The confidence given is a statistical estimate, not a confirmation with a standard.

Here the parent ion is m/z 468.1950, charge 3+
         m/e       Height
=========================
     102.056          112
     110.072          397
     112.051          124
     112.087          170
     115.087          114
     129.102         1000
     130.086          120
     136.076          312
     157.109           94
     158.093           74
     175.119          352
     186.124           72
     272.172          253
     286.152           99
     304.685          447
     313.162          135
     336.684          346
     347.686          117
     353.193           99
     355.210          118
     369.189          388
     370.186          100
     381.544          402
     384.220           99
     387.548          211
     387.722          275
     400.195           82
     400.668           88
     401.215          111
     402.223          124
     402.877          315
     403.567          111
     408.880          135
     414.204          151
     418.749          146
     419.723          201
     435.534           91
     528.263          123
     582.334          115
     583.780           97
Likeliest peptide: no peptide assigned
Precursor neutral mass: 1401.563 Da

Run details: The sample material stems from Homo sapiens. Recorded for this sample: material: cultured cells (cell line). MS/MS acquired on Q Exactive HF.